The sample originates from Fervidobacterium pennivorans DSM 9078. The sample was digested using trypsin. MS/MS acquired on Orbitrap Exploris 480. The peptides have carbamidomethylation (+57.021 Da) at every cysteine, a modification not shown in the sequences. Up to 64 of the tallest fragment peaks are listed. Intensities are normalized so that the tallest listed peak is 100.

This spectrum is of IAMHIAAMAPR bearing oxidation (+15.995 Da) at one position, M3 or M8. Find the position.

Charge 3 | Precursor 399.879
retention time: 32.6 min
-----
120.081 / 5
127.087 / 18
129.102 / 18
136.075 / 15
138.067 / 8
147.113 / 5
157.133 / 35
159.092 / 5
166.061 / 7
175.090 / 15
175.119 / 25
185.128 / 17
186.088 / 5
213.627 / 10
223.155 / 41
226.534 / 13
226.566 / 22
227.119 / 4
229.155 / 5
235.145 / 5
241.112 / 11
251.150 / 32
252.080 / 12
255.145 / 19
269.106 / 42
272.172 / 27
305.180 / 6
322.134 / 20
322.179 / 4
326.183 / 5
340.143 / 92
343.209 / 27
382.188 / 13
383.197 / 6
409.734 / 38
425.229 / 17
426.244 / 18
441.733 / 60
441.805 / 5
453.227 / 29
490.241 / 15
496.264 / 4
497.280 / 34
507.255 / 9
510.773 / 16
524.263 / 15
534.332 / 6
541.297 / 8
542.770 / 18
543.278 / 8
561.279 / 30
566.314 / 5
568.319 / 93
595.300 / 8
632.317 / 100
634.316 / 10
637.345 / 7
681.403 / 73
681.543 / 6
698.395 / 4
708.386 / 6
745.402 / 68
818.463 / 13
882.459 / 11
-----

Site = M8; peptide = IAMHIAAM[Oxidation]APR. Compatible with y8^2 at 441.733, y6 at 632.317 and y7 at 745.402: M8. Not compatible: M3.

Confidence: secure
Labelled peaks: 175.119 is y1 +R; 272.172 is y2 +P; 343.209 is y3 +A; 490.241 is y4 +M[Oxidation]; 561.279 is y5 +A; 632.317 is y6 +A; 745.402 is y7 +I; 882.459 is y8 +H; 441.733 is y8^2; 507.255 is y9^2 +M; 542.770 is y10^2 +A; 185.128 is b2 +IA; 453.227 is b4 +MH; 227.119 is b4^2; 566.314 is b5 +I; 637.345 is b6 +A; 708.386 is b7 +A; 255.145 is y2-NH3; 326.183 is y3-NH3; 426.244 is y4-CH4SO; 497.280 is y5-CH4SO; 568.319 is y6-CH4SO; 681.403 is y7-CH4SO; 818.463 is y8-CH4SO; 409.734 is y8-CH4SO^2; 510.773 is y10-CH4SO^2; 157.133 is a2; 425.229 is a4; 340.143 is internal AMH; 382.188 is internal MHI